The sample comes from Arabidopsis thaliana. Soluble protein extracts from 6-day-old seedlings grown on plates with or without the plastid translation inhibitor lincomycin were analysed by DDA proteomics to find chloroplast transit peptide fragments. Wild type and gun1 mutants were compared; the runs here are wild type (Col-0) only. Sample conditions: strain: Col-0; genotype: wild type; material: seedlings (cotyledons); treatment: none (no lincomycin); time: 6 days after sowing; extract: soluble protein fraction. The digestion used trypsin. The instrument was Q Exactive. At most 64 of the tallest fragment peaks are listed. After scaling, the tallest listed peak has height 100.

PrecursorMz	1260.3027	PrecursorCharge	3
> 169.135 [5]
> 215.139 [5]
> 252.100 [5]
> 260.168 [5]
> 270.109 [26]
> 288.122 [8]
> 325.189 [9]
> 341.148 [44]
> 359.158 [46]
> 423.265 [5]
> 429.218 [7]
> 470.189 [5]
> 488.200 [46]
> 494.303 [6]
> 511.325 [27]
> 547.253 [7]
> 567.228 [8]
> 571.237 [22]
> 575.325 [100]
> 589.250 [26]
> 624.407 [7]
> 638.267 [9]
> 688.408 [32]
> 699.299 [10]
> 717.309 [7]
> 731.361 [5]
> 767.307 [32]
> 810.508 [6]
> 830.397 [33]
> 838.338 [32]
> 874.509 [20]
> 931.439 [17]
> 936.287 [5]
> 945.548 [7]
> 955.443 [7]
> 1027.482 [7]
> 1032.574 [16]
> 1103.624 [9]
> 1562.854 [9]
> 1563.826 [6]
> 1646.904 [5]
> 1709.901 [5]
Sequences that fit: {"[Acetyl]-GSTAETQLTPVQVTDDEAALFAM[Oxidation]QLASASVLPM[Oxidation]ALK": 0.90}
Formula: C163H268N40O58S2; Monoisotopic mass: 3777.8693 Da; Mass error: +4.5 ppm; Intensity explained: 79%; Cleavages seen: 15 of 35; Order not shown by the fragments: G1-T3, P10-L20, A22-L25, S29-V30, P32-K36
Peak annotations: 575.33 is y5, 488.20 is b5, 359.16 is b4, 341.15 is b4-H2O, 830.40 is b8, 688.41 is y6, 511.33 is y5-CH4SO, 589.25 is b6, 270.11 is b3-H2O, 571.24 is b6-H2O, 874.51 is y8, 931.44 is b9, 1032.57 is y10, 699.30 is b7-H2O, 1103.62 is y11, 1562.85 is y15, 325.19 is internal PVQ, 288.12 is b3, 717.31 is b7, 624.41 is y6-CH4SO, 945.55 is y9, 429.22 is internal LPM[Oxidation]A, 810.51 is y8-CH4SO, 1709.90 is y16, 470.19 is b5-H2O, 215.14 is internal LT